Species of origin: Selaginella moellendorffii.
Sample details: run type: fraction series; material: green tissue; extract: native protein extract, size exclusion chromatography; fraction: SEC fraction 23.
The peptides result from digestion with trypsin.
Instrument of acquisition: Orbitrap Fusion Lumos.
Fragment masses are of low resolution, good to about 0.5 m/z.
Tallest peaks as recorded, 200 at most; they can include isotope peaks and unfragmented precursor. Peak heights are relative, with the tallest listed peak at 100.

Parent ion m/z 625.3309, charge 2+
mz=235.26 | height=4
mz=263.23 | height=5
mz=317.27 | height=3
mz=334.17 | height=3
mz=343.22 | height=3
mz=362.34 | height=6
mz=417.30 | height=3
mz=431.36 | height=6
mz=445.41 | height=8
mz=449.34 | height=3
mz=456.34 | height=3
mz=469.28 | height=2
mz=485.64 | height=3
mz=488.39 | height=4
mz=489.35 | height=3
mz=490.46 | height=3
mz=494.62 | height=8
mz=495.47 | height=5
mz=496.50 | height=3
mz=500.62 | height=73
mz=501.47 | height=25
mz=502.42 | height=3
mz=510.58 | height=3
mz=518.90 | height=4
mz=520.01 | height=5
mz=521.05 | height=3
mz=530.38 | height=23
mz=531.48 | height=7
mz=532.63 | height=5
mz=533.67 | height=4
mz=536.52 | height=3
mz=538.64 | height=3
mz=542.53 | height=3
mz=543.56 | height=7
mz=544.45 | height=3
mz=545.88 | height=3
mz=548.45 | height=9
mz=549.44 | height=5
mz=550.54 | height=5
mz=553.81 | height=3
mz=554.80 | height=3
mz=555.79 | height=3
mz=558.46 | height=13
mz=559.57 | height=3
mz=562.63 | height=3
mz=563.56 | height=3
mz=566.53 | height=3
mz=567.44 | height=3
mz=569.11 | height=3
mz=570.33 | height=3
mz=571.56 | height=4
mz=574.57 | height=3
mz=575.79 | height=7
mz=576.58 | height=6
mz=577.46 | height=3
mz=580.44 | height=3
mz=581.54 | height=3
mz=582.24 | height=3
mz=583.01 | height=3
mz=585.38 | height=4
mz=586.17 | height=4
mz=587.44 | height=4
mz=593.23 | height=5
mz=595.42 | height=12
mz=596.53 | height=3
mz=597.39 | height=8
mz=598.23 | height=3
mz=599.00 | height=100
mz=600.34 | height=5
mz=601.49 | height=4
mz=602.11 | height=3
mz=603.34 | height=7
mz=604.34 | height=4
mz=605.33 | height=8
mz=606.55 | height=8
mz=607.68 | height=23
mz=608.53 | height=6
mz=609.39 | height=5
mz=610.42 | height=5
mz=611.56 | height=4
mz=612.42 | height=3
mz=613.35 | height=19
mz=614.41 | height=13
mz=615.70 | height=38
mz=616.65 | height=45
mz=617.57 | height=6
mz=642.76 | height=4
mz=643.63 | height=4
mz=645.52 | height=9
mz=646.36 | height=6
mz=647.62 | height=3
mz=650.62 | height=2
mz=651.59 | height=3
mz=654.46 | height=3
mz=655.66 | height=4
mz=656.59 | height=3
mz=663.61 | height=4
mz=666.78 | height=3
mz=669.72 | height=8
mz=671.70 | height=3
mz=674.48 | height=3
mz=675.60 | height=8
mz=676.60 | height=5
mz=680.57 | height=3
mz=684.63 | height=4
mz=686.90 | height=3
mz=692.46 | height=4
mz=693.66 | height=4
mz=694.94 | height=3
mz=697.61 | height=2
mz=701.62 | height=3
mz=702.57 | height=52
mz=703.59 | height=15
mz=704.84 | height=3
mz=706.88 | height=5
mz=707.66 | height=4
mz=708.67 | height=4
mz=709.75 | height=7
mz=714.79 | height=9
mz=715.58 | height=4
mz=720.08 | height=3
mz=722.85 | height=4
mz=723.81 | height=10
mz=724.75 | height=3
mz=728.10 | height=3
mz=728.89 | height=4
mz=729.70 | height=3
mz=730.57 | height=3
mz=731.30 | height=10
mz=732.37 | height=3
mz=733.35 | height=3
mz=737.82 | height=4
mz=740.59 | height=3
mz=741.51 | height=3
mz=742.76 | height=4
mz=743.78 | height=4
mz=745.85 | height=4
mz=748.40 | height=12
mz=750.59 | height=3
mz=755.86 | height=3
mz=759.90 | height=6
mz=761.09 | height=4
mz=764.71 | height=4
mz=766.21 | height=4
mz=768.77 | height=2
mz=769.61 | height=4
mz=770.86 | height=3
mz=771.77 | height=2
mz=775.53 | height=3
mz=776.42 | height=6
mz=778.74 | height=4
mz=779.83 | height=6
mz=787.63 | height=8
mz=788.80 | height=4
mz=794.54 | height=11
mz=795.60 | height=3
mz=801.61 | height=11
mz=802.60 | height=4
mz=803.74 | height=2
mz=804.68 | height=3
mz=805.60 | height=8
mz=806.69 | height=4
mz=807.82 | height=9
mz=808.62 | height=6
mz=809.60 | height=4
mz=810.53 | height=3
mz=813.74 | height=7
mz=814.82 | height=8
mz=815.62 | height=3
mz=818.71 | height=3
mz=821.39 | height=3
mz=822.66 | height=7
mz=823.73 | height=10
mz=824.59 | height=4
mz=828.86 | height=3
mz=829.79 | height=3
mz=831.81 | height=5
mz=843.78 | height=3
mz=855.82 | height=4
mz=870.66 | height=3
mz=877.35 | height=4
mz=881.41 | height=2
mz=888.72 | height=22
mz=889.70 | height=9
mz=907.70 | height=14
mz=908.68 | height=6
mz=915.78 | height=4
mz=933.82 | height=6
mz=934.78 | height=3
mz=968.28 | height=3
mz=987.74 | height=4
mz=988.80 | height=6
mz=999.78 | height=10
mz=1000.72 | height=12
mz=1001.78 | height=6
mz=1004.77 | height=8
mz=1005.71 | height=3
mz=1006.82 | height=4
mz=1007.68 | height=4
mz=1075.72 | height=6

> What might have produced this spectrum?
DFVSVGSLQAAR
Certainty: very strong, 99%
Alternative assignments: nothing close

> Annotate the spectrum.
b2 at 263.23, y3 at 317.27, b3 at 362.34, y4 at 445.41, b4 at 449.34, y10(2+) at 494.62, b5-H2O at 530.38, b5-H2O 13C at 531.48, b5 at 548.45, y5 at 558.46, y5 13C at 559.57, prec-H2O(2+) at 616.65, y6 at 645.52, b7 at 692.46, y7 at 702.57, y7 13C at 703.59, y8 at 801.61, y8 13C at 802.60, b8 at 805.60, b8 13C at 806.69, y9 at 888.72, y9 13C at 889.70, b10 at 1004.77, b10 13C at 1005.71, b11 at 1075.72

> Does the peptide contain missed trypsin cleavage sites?
None.

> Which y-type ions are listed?
y3, y4, y5, y6, y7, y8, y9 and y10.

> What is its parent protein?
Obg-like ATPase 1 (SELMODRAFT_74913, D8QQ42), residues 392 to 403; number of other genes with the same peptide: 1.